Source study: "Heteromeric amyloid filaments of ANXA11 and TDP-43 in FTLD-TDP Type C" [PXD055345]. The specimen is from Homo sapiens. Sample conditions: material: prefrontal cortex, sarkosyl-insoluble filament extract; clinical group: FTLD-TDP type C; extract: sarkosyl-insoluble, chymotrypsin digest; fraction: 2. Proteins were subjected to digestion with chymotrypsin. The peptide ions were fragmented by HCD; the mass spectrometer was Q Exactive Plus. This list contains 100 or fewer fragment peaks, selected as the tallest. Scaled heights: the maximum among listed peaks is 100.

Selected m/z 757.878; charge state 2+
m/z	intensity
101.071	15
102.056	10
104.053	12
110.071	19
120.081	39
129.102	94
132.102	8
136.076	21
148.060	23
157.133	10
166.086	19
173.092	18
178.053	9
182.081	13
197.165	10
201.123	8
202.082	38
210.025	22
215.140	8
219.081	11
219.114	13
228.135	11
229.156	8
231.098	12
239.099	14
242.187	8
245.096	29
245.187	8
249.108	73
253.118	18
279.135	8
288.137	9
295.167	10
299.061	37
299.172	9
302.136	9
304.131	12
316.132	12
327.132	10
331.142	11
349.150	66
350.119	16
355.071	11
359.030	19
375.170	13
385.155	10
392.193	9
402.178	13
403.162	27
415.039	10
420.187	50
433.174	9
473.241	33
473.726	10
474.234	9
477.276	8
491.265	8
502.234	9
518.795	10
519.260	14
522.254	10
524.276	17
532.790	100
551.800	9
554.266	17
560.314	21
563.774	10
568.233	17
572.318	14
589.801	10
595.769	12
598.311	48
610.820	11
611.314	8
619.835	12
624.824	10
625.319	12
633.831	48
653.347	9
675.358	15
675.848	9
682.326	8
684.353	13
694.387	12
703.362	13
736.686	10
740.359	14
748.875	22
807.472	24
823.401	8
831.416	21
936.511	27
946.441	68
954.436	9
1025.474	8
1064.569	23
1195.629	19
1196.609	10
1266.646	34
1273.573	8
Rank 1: KLLSDHIEQMATE
How sure: 99%
Chemical formula: C64H107N17O23S
Calculated mass: 1513.7446 Da
Intensity explained: 34%
Bonds covered: 8 of 12
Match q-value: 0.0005
Stretches of unproven order: K1-L2, L3-H6
Fragment ions: 148.060 [y1+]; 249.108 [y2+]; 1273.573 [y11+]; 242.187 [b2+]; 694.387 [b6+]; 807.472 [b7+]; 936.511 [b8+]; 1064.569 [b9+]; 532.790 [b9++]; 598.311 [b10++]; 1266.646 [b11+]; 633.831 [b11++]; 684.353 [b12++]; 231.098 [y2-H2O+]; 302.136 [y3-H2O+]; 433.174 [y4-H2O+]; 524.276 [b9-NH3++]; 589.801 [b10-NH3++]; 624.824 [b11-H2O++]; 625.319 [b11-NH3++]; 675.848 [b12-NH3++]; 748.875 [precursor-H2O++]; 304.131 [internal-MAT]; 331.142 [internal-QMA]; 502.234 [internal-IEQM]; 101.071 [imm Q]; 102.056 [imm E]; 104.053 [imm M]; 110.071 [imm H]